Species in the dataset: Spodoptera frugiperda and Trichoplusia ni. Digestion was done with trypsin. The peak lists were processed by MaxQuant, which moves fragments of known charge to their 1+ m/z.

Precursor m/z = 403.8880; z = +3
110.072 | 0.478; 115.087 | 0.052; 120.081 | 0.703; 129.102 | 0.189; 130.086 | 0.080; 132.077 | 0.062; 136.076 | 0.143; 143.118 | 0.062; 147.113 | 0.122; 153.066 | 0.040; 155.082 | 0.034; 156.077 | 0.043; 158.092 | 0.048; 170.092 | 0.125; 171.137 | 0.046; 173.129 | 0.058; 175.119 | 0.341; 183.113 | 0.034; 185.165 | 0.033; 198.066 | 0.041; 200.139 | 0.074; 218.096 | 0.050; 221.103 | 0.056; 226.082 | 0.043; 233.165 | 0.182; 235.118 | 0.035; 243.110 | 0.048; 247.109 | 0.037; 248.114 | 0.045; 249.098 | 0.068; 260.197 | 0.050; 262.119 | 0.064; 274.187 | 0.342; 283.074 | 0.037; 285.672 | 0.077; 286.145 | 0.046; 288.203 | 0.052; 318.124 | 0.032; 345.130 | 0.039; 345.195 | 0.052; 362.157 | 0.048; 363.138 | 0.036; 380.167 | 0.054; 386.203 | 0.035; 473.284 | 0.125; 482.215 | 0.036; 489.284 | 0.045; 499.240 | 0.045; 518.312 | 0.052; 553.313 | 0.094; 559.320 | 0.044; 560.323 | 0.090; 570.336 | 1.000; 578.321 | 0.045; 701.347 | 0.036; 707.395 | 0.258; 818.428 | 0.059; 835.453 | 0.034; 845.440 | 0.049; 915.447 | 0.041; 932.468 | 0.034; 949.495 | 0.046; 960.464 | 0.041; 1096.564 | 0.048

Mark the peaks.
175.119 → y1+
473.284 → y4+
570.336 → y5+
285.672 → y5++
707.395 → y6+
835.453 → y7+
949.495 → y8+
1096.564 → y9+
158.092 → y1-NH3+
553.313 → y5-NH3+
818.428 → y7-NH3+
932.468 → y8-NH3+
233.165 → a2+
155.082 → int PG
235.118 → int HP
243.110 → int NQ
262.119 → int FN
380.167 → int NQH
110.072 → H immonium
120.081 → F immonium

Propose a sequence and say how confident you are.
1. LFNQHPGLQR (confidence 99%)